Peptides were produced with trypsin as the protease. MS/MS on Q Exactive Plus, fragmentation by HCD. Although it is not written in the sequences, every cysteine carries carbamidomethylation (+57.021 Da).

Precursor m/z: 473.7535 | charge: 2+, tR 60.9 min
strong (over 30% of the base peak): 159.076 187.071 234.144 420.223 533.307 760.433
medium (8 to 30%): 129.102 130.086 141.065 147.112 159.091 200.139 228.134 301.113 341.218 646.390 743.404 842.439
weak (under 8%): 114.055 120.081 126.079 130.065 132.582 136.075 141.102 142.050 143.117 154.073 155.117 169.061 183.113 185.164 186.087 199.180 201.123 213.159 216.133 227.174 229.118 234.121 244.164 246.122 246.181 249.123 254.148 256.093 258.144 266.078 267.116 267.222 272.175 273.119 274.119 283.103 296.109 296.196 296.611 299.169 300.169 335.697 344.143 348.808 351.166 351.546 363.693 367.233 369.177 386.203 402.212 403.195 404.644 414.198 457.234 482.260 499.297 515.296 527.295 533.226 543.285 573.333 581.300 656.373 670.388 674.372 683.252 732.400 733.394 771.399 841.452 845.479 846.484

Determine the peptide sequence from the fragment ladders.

The 2+ precursor at m/z 473.7535 corresponds to a neutral mass of 945.492 Da.

Starting from water plus a proton (19.018), the y series reads from the C-terminus:
y1 147.112: +128.094 = K
y2 234.144: +87.032 = S
y3 420.223: +186.079 = W
y4 533.307: +113.084 = L/I
y5 646.390: +113.083 = L/I
y6 760.433: +114.043 = N
Delta mass, final y ion to intact peptide (MH+): 186.07 = maybe W, or A + D, or E + G; order not shown

Start at 1.007 (a proton) and follow the b series from the N-terminus:
b ion 187.071: +186.064 = maybe W, or A + D, or E + G; order not shown
b ion 301.113: +114.042 = N
b ion 414.198: +113.085 = L/I

Together the steps give [gap 186.064]NLLWSK, with each open stretch written as its mass. I and L are not distinguished.

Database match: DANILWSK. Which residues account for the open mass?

- DA: calculated 186.064, observed 186.064
The whole peptide comes to 945.492 Da, against 945.492 measured.

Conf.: 0.99
What each peak is: 129.10 is y1-H2O+ | 130.09 is y1-NH3+ | 147.11 is y1+ | 159.08 is a2+ | 159.09 is immonium W | 169.06 is b2-H2O+ | 186.09 is int AN | 187.07 is b2+ | 199.18 is int IL-CO | 200.14 is int NI-CO | 216.13 is y2-H2O+ | 227.17 is int IL | 228.13 is int NI | 234.14 is y2+ | 246.12 is int WS-CO | 272.18 is int LW-CO | 273.12 is a3+ | 274.12 is int WS | 283.10 is b3-H2O+ | 299.17 is int ANI | 300.17 is int LW | 301.11 is b3+ | 341.22 is int NIL | 386.20 is a4+ | 402.21 is y3-H2O+ | 403.20 is y3-NH3+ | 414.20 is b4+ | 420.22 is y3+ | 515.30 is y4-H2O+ | 527.30 is int NILW | 533.31 is y4+ | 646.39 is y5+ | 743.40 is y6-NH3+ | 760.43 is y6+